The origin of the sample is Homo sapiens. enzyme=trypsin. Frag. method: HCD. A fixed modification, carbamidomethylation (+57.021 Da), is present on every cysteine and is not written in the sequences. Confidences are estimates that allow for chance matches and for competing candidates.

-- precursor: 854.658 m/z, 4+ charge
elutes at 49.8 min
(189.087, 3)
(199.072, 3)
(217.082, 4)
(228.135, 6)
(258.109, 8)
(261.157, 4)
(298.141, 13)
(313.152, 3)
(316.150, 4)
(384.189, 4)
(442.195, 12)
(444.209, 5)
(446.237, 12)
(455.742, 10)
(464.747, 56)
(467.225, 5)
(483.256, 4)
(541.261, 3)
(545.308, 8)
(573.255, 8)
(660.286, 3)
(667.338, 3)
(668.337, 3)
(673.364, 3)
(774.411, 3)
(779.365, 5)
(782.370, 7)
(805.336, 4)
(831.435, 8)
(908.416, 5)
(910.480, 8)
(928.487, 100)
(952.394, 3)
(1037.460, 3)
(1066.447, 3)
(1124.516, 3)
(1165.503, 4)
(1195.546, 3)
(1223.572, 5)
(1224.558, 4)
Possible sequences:
* DTVQESYENVDSLESHIPSQEVPGTQVGQGGK via the M+1 peak, 90%
Modifications: none
Monoisotopic mass: 3413.5859 Da
Bonds covered: 14 of 31
Protein match: Zinc finger protein 263 (ZNF263, O14978)
Organism: Homo sapiens
Observed mass: 3414.603 Da (M+1 peak)
Annotation: 189.087 is a2; 199.072 is b2-H2O; 217.082 is b2; 228.135 is internal VQ; 258.109 is internal QE; 261.157 is y3; 298.141 is b3-H2O; 313.152 is internal PSQ; 316.150 is b3; 384.189 is internal PGTQ; 442.195 is internal PSQE; 444.209 is b4; 446.237 is y5; 455.742 is y10-H2O++; 464.747 is y10++; 467.225 is internal LESH; 483.256 is internal PGTQV; 541.261 is internal PSQEV; 545.308 is y6; 573.255 is b5; 660.286 is b6; 673.364 is y7; 774.411 is y8; 805.336 is b7-H2O; 831.435 is y9; 910.480 is y10-H2O; 928.487 is y10; 952.394 is b8; 1165.503 is b10